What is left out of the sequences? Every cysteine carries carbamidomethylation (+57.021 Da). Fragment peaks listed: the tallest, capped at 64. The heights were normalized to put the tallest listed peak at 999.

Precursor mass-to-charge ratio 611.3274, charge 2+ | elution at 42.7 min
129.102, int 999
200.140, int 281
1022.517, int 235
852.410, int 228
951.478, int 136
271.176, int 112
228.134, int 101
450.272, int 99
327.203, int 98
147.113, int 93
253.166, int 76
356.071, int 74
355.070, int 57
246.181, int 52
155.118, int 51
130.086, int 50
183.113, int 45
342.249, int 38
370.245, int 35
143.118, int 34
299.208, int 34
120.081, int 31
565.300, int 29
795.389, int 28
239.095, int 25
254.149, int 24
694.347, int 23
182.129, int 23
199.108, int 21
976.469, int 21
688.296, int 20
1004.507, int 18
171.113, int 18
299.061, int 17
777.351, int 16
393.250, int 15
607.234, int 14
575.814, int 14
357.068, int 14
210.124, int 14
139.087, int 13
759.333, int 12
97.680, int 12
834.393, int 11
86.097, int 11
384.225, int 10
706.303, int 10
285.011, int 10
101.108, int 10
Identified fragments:
m/z 147.113: y1 +K
m/z 246.181: y2 +V
m/z 393.250: y3 +F
m/z 450.272: y4 +G
m/z 565.300: y5 +D
m/z 694.347: y6 +E
m/z 795.389: y7 +T
m/z 852.410: y8 +G
m/z 951.478: y9 +V
m/z 1022.517: y10 +A
m/z 575.814: y11++ +K
m/z 200.140: b2 +AK
m/z 271.176: b3 +A
m/z 370.245: b4 +V
m/z 976.469: b10
m/z 129.102: y1-H2O
m/z 130.086: y1-NH3
m/z 834.393: y8-H2O
m/z 1004.507: y10-H2O
m/z 182.129: b2-H2O
m/z 183.113: b2-NH3
m/z 253.166: b3-H2O
m/z 254.149: b3-NH3
m/z 342.249: a4
m/z 143.118: AV-CO internal
m/z 171.113: AV internal
m/z 228.134: AVG internal
m/z 299.208: KAV internal
m/z 101.108: K immonium
m/z 120.081: F immonium
Assignment: AKAVGTEDGFVK (prob. 99%)
Mods: none
Intensity explained: 85%
Bonds covered: 11 of 11
Protein match: Dihydrolipoyl dehydrogenase (LtaPh_3235200, A0A640KRD1)
Species: Leishmania tarentolae
Neutral mass: 1220.640 Da

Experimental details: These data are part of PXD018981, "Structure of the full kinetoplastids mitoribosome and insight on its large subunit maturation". Species listed for the study: Leishmania tarentolae and Trypanosoma cruzi cruzi. The protein sample was treated with trypsin for digestion. Data acquired on Q Exactive.